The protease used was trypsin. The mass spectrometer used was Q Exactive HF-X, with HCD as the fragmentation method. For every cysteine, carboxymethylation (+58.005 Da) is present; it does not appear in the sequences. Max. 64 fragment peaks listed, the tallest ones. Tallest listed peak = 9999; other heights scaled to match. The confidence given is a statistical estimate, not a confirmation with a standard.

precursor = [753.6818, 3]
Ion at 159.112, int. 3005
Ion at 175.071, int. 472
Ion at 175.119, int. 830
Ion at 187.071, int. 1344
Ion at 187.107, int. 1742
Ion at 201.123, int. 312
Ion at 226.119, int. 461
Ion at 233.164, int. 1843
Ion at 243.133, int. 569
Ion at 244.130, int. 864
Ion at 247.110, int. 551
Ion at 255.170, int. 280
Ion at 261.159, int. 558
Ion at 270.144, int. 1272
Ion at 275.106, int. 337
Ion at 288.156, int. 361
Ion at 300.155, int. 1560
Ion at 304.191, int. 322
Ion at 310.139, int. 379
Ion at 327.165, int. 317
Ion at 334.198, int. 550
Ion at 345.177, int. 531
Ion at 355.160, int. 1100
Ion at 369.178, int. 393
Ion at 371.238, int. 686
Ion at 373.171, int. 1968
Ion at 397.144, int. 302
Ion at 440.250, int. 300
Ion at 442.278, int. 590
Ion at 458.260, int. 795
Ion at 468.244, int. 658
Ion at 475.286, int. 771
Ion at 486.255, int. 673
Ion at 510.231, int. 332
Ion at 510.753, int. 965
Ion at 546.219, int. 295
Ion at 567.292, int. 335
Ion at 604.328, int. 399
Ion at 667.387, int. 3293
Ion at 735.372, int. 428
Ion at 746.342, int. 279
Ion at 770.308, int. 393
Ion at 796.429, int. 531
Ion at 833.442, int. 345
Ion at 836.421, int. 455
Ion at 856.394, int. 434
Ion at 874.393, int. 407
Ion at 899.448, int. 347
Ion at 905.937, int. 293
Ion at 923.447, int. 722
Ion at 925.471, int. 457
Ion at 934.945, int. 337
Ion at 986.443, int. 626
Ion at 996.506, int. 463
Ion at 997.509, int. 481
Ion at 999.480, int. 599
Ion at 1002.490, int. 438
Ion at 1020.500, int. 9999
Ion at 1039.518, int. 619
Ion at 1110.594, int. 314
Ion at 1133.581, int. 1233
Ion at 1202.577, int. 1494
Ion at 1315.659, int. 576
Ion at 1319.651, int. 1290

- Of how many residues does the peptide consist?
  It has 20 residues.

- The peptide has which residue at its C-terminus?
  Arginine, i.e. R.

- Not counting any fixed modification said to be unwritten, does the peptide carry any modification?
  Yep: deamidation on N6.

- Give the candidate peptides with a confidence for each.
  SSLCVN[Deamidated]GSHIYNEEPQAPVR [high]

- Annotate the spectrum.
  b2 at 175.071 | y1 at 175.119 | b3-H2O at 270.144 | b3 at 288.156 | y6(2+) at 334.198 | int(EPQ) at 355.160 | y3 at 371.238 | int(N[Deamidated]GSH) at 397.144 | y4 at 442.278 | y6 at 667.387 | y7 at 796.429 | y15(2+) at 856.394 | y16(2+) at 905.937 | y8 at 925.471 | y17(2+) at 986.443 | y9 at 1039.518 | y10 at 1202.577 | y11 at 1315.659

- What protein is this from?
  Rab11 family-interacting protein 5 (RAB11FIP5, A0A2R8PJW7, Callithrix jacchus), residues 334 to 353.

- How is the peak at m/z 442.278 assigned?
  m/z 442.278 represents y4, namely the last 4 residues (APVR), charge 1+.